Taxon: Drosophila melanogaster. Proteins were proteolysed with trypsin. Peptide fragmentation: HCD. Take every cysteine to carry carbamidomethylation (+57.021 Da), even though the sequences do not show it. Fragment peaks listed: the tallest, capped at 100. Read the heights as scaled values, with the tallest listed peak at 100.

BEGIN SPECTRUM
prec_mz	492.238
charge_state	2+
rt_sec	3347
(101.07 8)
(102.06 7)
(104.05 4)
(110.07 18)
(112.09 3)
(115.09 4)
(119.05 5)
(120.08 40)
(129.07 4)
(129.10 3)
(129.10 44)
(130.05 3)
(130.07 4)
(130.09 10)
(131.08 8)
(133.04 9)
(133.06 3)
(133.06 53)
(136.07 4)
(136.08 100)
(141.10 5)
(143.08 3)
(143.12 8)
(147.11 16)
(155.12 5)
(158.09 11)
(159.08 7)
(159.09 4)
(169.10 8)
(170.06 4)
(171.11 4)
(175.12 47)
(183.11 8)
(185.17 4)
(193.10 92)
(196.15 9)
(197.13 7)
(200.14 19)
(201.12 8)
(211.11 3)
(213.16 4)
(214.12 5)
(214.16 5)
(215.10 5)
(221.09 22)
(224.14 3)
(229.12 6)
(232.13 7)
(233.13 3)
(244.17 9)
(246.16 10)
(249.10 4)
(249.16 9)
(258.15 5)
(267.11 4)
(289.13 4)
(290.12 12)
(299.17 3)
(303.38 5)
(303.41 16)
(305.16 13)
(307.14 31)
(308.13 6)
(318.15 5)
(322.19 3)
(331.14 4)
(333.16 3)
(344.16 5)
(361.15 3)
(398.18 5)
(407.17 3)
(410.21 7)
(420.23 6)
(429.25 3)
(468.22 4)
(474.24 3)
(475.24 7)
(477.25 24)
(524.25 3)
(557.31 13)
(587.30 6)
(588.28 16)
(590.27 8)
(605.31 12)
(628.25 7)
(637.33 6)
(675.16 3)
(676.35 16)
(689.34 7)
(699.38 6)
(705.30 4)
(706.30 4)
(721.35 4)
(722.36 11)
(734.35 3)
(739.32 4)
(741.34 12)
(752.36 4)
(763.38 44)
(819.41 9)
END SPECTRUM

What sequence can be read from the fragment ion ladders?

A precursor at m/z 492.238 with charge 2+ means a neutral mass of 982.461 Da.

y ions read from the C-terminal end; the starting point is water plus a proton (19.018):
y1 147.11: +128.09 = K
y2 307.14: +160.03 = C(+57.02)
y3 420.23: +113.09 = L/I
y4 477.25: +57.02 = G
y5 605.31: +128.06 = Q
y6 676.35: +71.04 = A
y7 763.38: +87.03 = S
Beyond the last y ion, up to the whole peptide (MH+): 220.09 = possibly G + Y (order not shown)

b-ion series, N-terminus onward, starting at 1.007 (a proton):
b2 221.09: +220.08 = possibly G + Y (order not shown)
b3 308.13: +87.04 = S

The steps fix (220.08 Da)SAQGLCK, where a mass stands for residues that they leave open. Each L may be isoleucine.

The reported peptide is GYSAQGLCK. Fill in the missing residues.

The gap of 220.08 is GY, calculated 220.085.
Its calculated mass is 982.454 Da, and the precursor gives 982.461.

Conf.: secure
Explained peaks: 101.07 [Imm-Q], 129.10 [y1-H2O], 130.09 [y1-NH3], 133.04 [Imm-C(cam)], 136.08 [Imm-Y], 147.11 [y1], 193.10 [a2], 221.09 [b2], 289.13 [y2-H2O], 290.12 [b3-H2O], 299.17 [internal-QGL], 307.14 [y2], 308.13 [b3], 331.14 [internal-GLC], 344.16 [internal-SAQG], 361.15 [b4-H2O], 420.23 [y3], 477.25 [y4], 588.28 [y5-NH3], 605.31 [y5], 676.35 [y6], 763.38 [y7]